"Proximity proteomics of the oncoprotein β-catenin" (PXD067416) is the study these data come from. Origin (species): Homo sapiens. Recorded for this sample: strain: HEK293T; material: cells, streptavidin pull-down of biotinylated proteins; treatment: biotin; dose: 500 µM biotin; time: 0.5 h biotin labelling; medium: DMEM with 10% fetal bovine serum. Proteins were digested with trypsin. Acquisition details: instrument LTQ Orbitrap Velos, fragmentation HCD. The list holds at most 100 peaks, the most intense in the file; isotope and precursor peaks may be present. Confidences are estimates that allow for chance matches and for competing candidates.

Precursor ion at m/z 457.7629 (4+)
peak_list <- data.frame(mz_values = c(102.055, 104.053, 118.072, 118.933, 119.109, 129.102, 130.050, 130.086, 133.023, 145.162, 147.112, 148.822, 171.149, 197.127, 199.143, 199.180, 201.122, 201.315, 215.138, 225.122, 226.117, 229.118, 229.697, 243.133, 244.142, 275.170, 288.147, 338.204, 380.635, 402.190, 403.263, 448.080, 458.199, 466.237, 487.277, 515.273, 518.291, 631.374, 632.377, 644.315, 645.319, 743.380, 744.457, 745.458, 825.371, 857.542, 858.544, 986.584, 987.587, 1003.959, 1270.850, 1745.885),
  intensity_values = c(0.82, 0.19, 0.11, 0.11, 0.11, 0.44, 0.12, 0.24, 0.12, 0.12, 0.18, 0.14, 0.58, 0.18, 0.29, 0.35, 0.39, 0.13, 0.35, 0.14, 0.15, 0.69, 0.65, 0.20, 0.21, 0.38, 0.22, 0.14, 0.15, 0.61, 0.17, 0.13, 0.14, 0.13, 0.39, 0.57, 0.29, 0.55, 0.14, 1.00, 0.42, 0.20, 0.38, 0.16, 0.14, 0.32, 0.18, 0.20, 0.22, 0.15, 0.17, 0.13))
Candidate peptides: {"MRNIEVVELLLDKGAK": 0.99}
Monoisotopic mass: 1827.0288 Da
Source protein: Kinase D-interacting substrate of 220 kDa (KIDINS220, Q9ULH0)
Location: 345-360
Neutral mass: 1827.022 Da
Identified fragments: immonium E at 102.055, immonium M at 104.053, y_1-18 at 129.102, y_1-17 at 130.086, y_1 at 147.112, internal-VV-28 at 171.149, internal-VV at 199.143, y_2-17 at 201.122, internal-IE-28 at 215.138, internal-IE-18 at 225.122, internal-EV at 229.118, internal-IE at 243.133, y_3 at 275.170, b_2 at 288.147, b_3 at 402.190, y_4 at 403.263, a_4 at 487.277, b_4 at 515.273, y_5 at 518.291, y_6 at 631.374, y_6+i at 632.377, b_5 at 644.315, b_5+i at 645.319, b_6 at 743.380, y_7 at 744.457, y_7+i at 745.458, y_8 at 857.542, y_8+i at 858.544, y_9 at 986.584, y_9+i at 987.587